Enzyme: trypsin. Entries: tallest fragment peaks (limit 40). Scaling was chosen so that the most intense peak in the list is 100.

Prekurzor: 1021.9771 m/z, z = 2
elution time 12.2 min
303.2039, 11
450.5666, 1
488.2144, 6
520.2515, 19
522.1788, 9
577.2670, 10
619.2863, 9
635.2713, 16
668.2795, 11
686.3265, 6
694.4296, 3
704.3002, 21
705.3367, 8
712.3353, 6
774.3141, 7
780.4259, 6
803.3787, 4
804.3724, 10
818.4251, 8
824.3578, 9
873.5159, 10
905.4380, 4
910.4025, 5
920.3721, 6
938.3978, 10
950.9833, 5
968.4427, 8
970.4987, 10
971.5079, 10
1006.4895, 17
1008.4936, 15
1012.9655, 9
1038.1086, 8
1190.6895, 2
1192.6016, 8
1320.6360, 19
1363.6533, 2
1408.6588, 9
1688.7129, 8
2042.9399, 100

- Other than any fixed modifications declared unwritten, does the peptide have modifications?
  Yes, record carbamidomethylation on C16.

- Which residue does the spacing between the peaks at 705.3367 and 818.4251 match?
  For a gap of 113.0884, the match is leucine or isoleucine (L/I), with residue mass 113.0841.

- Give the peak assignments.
  303.2039 -> y3+, 488.2144 -> int. DQML, 520.2515 -> y5+, 577.2670 -> y6+, 704.3002 -> b6-H2O+, 705.3367 -> y7+, 818.4251 -> y8+, 905.4380 -> y9+, 920.3721 -> b8-H2O+, 938.3978 -> b8+, 1006.4895 -> y10+, 1012.9655 -> precursor-H2O++, 1192.6016 -> y12+, 1320.6360 -> b12-H2O+, 1408.6588 -> y14+, 2042.9399 -> precursor+

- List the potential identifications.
  FDQMLSESVTSIQGGC[+57.0215]VGK (confidence 99%)

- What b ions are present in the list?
  b8.

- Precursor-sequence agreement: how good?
  With a calculated m/z of 1021.9797, the error comes to -2.6 ppm.